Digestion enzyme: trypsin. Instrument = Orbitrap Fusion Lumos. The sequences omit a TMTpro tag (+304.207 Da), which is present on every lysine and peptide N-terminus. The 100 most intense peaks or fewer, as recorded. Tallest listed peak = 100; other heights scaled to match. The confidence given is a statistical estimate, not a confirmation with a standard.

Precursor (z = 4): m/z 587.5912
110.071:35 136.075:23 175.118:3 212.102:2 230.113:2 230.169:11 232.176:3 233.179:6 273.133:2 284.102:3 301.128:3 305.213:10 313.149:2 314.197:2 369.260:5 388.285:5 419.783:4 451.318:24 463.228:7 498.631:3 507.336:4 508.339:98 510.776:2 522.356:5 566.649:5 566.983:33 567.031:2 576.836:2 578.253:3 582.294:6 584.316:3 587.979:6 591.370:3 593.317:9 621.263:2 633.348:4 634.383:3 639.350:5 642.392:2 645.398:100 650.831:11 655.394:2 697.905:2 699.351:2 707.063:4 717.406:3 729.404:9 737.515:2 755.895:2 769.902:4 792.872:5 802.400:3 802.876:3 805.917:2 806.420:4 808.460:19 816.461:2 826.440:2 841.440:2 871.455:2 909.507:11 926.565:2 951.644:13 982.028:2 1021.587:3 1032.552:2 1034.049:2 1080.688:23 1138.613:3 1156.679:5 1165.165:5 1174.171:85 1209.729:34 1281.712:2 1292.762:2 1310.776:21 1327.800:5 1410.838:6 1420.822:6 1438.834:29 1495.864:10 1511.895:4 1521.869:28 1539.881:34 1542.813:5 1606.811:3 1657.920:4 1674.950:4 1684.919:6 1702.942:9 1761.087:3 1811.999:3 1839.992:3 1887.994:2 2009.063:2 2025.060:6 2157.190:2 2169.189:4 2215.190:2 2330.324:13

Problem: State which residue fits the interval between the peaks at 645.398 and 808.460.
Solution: The gap equals 163.062 and corresponds to tyrosine (Y), which has a residue mass of 163.063.

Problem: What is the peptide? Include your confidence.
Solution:
#1 KTLEETQTYHGK (0.99)

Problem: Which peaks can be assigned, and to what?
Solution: 110.07 = imm H, 136.08 = imm Y, 212.10 = internal TQ-H2O, 230.11 = internal TQ, 273.13 = internal YH-CO, 301.13 = internal YH, 305.21 = intact tag, 369.26 = b1++, 419.78 = b2++, 451.32 = y1, 508.34 = y2, 510.78 = y6-NH3++, 645.40 = y3, 737.52 = b1, 805.92 = y11++, 808.46 = y4, 909.51 = y5, 951.64 = b3, 1080.69 = b4, 1138.61 = y7, 1174.17 = precursor++, 1209.73 = b5, 1292.76 = b6-H2O, 1310.78 = b6, 1410.84 = a7, 1420.82 = b7-H2O, 1438.83 = b7, 1511.90 = a8, 1521.87 = b8-H2O, 1539.88 = b8, 1674.95 = a9, 1684.92 = b9-H2O, 1702.94 = b9, 1812.00 = a10, 1839.99 = b10

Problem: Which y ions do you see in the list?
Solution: y1, y2, y3, y4, y5, y7 and y11.

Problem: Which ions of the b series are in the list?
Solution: b1, b2, b3, b4, b5, b6, b7, b8, b9 and b10.